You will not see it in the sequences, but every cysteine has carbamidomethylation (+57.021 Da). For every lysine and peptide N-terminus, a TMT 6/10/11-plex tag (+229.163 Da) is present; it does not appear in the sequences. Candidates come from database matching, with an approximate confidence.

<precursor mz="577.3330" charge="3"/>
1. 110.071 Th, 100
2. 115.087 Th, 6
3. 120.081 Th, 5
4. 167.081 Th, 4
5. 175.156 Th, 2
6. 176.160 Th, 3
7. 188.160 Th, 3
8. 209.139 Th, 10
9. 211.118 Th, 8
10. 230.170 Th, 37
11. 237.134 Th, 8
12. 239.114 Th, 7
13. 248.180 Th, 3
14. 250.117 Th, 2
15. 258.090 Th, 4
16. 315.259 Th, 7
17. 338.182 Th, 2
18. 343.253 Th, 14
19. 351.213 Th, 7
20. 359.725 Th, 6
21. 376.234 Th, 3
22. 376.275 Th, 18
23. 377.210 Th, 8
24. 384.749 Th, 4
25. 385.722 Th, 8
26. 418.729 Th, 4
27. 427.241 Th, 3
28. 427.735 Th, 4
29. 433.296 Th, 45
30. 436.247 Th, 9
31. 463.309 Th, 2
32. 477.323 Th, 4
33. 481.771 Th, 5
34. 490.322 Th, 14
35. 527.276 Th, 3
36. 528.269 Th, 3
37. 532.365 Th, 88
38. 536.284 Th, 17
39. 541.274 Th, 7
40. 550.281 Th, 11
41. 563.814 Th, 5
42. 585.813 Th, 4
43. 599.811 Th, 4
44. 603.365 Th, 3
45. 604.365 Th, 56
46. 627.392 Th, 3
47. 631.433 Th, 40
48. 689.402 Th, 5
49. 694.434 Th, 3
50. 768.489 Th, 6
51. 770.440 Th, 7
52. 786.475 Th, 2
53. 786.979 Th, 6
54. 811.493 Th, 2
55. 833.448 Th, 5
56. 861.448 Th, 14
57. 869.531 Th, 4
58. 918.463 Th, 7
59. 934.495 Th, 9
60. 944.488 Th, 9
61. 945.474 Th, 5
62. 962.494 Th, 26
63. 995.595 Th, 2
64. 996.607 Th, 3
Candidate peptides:
#1 LFNPCTHVVGK [high, 99%]
Modified residues: only the fixed ones; Error: +1.2 ppm; Matched intensity: 79%; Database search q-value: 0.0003; Protein: AMSH-like protease (STAMBPL1, A0A8V0ZLD2); Protein positions: 433-443; Observed mass: 1728.977 Da
Assigned peaks:
| m/z | ion |
|---|---|
| 110.071 | Imm-H |
| 532.365 | y3 |
| 604.365 | b3 |
| 433.296 | y2 |
| 631.433 | y4 |
| 230.170 | cleaved tag |
| 962.494 | b6 |
| 376.275 | y1 |
| 861.448 | b5 |
| 343.253 | b1 |
| 490.322 | b2 |
| 550.281 | b7^2 |
| 209.139 | internal HV-28 |
| 934.495 | a6 |
| 944.488 | b6-18 |
| 211.118 | internal TH-28 |
| 237.134 | internal HV |
| 315.259 | a1 |
| 239.114 | internal TH |
| 541.274 | b7-18^2 |
| 768.489 | y5 |
| 563.814 | y8^2 |
| 945.474 | b6-17 |
| 120.081 | Imm-F |
| 833.448 | a5 |
| 599.811 | b8^2 |
| 384.749 | y5^2 |
| 258.090 | internal PC |
| 869.531 | y6 |
| 376.234 | y5-17^2 |
| 338.182 | internal THV |

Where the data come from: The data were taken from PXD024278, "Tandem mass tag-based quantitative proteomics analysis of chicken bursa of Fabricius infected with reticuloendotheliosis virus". Source organism: Gallus gallus. Bursa ground in liquid nitrogen, TCA/acetone precipitation, SDS lysis, trypsin digestion, TMT labelling and pooling, high-pH reversed-phase fractionation into 6 fractions; nanoLC (EASY-nLC 1000) Q Exactive Plus DDA. Sample details: strain: specific-pathogen-free chicken; material: bursa of Fabricius; fraction: 5. The proteins underwent trypsin digestion. Instrument: Q Exactive Plus; fragmentation: HCD.